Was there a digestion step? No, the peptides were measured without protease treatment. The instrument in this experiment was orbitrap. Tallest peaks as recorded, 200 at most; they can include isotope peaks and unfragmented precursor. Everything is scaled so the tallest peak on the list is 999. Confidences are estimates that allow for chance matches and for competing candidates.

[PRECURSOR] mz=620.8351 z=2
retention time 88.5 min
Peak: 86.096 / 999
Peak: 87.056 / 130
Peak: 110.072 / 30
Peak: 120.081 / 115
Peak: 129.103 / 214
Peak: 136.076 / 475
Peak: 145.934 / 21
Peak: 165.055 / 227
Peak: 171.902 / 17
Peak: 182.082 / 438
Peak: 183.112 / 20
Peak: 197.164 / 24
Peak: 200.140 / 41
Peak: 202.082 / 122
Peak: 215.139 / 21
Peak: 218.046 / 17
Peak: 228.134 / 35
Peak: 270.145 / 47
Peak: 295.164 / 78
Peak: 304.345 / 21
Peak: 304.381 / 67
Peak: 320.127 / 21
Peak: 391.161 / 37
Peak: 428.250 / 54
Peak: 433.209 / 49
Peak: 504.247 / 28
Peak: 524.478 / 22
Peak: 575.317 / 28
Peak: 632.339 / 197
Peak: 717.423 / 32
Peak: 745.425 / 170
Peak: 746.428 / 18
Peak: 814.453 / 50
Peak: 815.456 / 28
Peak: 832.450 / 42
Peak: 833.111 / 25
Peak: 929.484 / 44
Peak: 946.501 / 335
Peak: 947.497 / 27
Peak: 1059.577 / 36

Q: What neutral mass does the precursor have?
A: 1239.656 Da, which is the difference m/z − 1.00728 multiplied by 2.

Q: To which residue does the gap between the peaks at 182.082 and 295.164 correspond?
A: Subtraction gives 113.082, which matches the residue mass of leucine or isoleucine (L/I) (113.084).

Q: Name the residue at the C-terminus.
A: That is tyrosine (Y).

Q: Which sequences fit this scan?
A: KIADFGLSNLY, 98%

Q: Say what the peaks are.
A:
* 86.096 = L/I immonium
* 87.056 = N immonium
* 120.081 = F immonium
* 136.076 = Y immonium
* 182.082 = y_1
* 200.140 = internal NL-CO
* 202.082 = internal SN
* 228.134 = internal NL
* 295.164 = y_2
* 391.161 = internal ADFG
* 428.250 = b_4
* 433.209 = internal DFGL
* 575.317 = b_5
* 632.339 = b_6
* 717.423 = a_7
* 745.425 = b_7
* 746.428 = b_7 M+1
* 814.453 = b_8-H2O
* 815.456 = b_8-H2O M+1
* 832.450 = b_8
* 929.484 = b_9-NH3
* 946.501 = b_9
* 947.497 = b_9 M+1
* 1059.577 = b_10

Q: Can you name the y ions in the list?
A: y1 and y2.